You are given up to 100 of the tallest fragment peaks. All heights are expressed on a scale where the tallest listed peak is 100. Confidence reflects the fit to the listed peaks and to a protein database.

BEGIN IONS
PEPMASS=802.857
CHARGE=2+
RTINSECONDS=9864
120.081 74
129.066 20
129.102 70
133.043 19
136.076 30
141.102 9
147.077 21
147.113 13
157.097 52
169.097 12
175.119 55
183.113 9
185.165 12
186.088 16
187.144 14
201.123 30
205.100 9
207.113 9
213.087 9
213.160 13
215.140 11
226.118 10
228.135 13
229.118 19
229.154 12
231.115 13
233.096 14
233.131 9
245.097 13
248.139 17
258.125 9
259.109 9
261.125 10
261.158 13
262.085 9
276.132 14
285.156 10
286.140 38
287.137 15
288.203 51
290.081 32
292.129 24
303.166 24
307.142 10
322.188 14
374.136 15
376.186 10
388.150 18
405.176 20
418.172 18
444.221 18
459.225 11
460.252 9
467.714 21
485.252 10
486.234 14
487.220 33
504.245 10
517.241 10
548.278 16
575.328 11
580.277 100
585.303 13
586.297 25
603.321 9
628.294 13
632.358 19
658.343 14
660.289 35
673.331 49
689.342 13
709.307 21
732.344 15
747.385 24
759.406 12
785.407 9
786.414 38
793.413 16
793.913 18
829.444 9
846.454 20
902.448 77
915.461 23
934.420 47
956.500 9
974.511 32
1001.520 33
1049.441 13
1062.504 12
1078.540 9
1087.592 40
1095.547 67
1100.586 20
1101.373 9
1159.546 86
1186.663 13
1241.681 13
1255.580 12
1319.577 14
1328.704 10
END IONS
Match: GVEC(+57.02)PM(+15.99)ELSTYFR (99%)
Share of listed intensity explained: 41%; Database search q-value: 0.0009; Neutral mass: 1603.699 Da; Order taken from the database: G1-V2, P5-M6
Identified fragments:
580.277 y9 2+
1159.546 y9
120.081 immonium F
129.102 a2
1095.547 y9-CH4SO
175.119 y1
157.097 b2
673.331 y5
786.414 y6
286.140 b3
660.289 y10 2+
487.220 int(PM(+15.99)EL)
136.076 immonium Y
586.297 y4
915.461 y7
133.043 immonium C(cam)
548.278 y9-CH4SO 2+
374.136 int(PM(+15.99)E)
322.188 y2
1319.577 y10
628.294 y10-CH4SO 2+
1255.580 y10-CH4SO
485.252 y3

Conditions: Recorded for this sample: organism: Synechococcus; treatment: cyanophage infection. Proteins were proteolysed with trypsin. Which instrument and fragmentation? Q Exactive and HCD.